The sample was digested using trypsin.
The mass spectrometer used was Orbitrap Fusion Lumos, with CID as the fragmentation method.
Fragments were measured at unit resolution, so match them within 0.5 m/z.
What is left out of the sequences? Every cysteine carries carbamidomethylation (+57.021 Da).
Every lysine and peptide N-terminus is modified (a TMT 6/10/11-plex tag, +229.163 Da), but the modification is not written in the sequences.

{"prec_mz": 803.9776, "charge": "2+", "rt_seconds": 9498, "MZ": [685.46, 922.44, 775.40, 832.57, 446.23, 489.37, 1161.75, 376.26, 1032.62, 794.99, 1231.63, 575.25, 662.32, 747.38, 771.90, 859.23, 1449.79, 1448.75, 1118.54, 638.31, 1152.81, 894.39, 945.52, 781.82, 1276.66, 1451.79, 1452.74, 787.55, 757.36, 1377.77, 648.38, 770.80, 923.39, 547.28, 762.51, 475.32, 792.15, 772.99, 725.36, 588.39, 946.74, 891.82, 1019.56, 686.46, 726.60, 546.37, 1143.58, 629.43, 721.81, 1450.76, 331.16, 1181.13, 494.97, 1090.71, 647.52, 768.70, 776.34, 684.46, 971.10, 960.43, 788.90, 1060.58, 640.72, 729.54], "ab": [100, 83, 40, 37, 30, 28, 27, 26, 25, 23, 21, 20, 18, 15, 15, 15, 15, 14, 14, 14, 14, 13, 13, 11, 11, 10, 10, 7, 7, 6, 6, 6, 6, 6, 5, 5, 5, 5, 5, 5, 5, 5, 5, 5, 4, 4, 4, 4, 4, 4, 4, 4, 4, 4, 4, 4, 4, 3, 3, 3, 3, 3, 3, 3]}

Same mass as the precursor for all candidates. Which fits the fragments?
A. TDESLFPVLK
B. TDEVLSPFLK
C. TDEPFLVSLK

Answer: A
Totals of matched b and y ions: 18 for A, 12 for B and 11 for C.

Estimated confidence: 99%
Assigned peaks: b1 (331.16) | y1 (376.26) | b2 (446.23) | y2 (489.37) | a3 (547.28) | b3 (575.25) | y3 (588.39) | b4 (662.32) | y4 (685.46) | y4 13C (686.46) | a5 (747.38) | b5-H2O (757.36) | b5 (775.40) | b5 13C (776.34) | precursor-H2O++ (794.99) | y5 (832.57) | b6 (922.44) | b6 13C (923.39) | y6 (945.52) | b7 (1019.56) | y7 (1032.62) | b8 (1118.54) | y8-H2O (1143.58) | y8 (1161.75) | b9 (1231.63) | y9 (1276.66)